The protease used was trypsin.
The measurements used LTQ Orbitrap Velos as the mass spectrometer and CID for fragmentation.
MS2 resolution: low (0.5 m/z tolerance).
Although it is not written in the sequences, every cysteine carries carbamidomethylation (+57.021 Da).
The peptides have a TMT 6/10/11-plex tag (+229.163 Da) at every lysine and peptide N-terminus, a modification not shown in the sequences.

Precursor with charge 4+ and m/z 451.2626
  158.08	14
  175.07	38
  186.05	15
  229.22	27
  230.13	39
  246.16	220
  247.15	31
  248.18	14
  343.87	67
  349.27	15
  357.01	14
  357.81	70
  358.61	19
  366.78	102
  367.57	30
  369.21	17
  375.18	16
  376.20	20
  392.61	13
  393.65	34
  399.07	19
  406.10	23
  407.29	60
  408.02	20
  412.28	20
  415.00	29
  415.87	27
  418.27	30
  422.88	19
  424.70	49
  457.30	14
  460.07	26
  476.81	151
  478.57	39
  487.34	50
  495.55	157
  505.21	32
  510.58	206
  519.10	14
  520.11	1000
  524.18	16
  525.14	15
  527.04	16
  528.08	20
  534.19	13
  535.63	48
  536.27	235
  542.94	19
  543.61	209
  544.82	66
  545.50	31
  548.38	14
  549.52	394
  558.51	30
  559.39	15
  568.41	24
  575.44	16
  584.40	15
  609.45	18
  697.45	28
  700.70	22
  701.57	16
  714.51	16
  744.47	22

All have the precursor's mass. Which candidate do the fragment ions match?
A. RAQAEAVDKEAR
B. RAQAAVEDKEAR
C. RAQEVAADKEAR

C fits best.

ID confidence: 99%
Peak identities: {"y1": 175.07, "y2": 246.16, "y4 2+": 366.78, "b9 3+": 476.81, "y7 2+": 495.55, "b10 3+": 520.11, "b11 3+": 543.61, "b3-NH3": 568.41, "b4-NH3": 697.45}